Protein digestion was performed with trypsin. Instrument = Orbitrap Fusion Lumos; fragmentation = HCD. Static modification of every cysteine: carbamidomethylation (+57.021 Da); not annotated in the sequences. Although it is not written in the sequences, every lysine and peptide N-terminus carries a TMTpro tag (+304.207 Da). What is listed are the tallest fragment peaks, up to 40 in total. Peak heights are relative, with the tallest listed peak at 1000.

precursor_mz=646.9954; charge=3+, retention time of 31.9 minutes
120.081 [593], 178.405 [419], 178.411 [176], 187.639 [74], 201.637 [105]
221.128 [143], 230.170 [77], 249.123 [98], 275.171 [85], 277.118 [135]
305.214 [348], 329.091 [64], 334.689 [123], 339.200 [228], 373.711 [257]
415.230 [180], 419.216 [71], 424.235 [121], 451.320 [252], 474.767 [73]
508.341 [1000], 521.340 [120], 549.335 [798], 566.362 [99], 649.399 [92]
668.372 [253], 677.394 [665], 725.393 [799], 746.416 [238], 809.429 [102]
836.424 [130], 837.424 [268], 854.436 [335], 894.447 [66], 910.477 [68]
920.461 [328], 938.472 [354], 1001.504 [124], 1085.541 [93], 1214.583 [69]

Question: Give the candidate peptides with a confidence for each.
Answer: PFQCTFEGCGK
Estimated confidence: secure

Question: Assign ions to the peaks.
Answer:
120.081  imm F
221.128  int(TF-CO)
249.123  int(TF)
277.118  int(FE)
305.214  intact tag
334.689  y3²⁺
451.320  y1
508.341  y2
521.340  a2
549.335  b2
649.399  a3
668.372  y3
677.394  b3
725.393  y4
809.429  a4
836.424  y5-H2O
837.424  b4
854.436  y5
910.477  a5
920.461  b5-H2O
938.472  b5
1001.504  y6
1085.541  b6
1214.583  b7

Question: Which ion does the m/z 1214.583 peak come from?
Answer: m/z 1214.583, ion b7, the first 7 residues (PFQCTFE), charge 1+.